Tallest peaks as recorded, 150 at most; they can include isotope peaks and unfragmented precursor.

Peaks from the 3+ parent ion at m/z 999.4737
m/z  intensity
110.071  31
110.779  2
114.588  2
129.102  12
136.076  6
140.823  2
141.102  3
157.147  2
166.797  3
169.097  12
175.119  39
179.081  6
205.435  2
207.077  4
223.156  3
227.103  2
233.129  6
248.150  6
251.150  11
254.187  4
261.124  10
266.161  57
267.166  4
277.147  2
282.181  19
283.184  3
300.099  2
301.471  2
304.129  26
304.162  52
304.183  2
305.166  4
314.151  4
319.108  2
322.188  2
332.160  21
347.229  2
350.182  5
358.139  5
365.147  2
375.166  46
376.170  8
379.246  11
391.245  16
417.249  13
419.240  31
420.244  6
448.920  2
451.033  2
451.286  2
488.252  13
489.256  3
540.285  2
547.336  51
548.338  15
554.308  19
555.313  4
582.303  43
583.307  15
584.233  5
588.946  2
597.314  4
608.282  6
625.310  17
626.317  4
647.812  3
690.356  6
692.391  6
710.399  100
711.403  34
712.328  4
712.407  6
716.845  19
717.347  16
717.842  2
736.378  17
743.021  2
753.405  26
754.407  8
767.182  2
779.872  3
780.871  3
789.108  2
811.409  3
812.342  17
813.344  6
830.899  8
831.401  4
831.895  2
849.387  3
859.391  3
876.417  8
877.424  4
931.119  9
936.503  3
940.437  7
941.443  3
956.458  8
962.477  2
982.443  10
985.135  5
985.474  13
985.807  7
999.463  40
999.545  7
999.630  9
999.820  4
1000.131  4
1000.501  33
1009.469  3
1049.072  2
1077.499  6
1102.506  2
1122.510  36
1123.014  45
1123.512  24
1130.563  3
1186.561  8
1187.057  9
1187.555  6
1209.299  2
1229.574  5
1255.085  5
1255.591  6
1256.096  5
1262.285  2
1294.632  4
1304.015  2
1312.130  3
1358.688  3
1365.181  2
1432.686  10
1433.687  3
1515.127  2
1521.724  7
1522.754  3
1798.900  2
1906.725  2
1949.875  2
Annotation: 175.119 y1 +R, 304.162 y2 +E, 690.356 y5 +TRE, 876.417 y7 +GE, 1432.686 y12, 716.845 y12^2, 830.899 y14^2 +ID, 1009.469 y17^2 +NQD, 1122.510 y19^2 +PE, 1186.561 y20^2 +K, 1255.085 y21^2 +H, 207.077 b1 +(carb)-Y, 304.129 b2 +P, 375.166 b3 +A, 488.252 b4 +L, 625.310 b5 +H, 753.405 b6 +K, 859.391 y7-NH3, 1229.574 y11-NH3, 736.378 b6-NH3, 962.477 b8-NH3, 179.081 a1, 597.314 a5, 282.181 PAL internal, 322.188 ALH internal, 358.139 NQD internal, 379.246 LHK internal, 419.240 PALH internal, 547.336 PALHK internal, 584.233 PENQD internal, 110.071 imm(H), 136.076 imm(Y), 283.184 PAL internal M+1, 305.166 y2 M+1, 376.170 b3 M+1, 420.244 PALH internal M+1, 489.256 b4 M+1, 548.338 PALHK internal M+1, 626.317 b5 M+1, 717.347 y12^2 M+1, 754.407 b6 M+1, 831.401 y14^2 M+1, 877.424 y7 M+1, 1123.014 y19^2 M+1, 1123.512 y19^2 M+2, 1187.057 y20^2 M+1, 1187.555 y20^2 M+2, 1255.591 y21^2 M+1, 1256.096 y21^2 M+2, 1433.687 y12 M+1
Top hit: (carb)-YPALHKPENQDIDWGALEGETREER [firm]
Calculated monoisotopic mass: 2995.4060 Da | Source protein: Plastin-2 (LCP1, P13796) | Species: Homo sapiens | Observed mass: 2995.399 Da | Order not shown by the fragments: P7-E8, N9-D11, I12-D13, W14-E18, G19-E20, T21-E23

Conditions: Sampled organism(s): Homo sapiens. Recorded for this sample: clinical group: histologically normal; time: adult; material: monocytes; extract: basic reversed-phase peptide fractionation; method: basic reversed-phase fractionation, LTQ Orbitrap Velos; fraction: 14. Enzymatic digestion was performed using trypsin. Method used for fragmentation: HCD.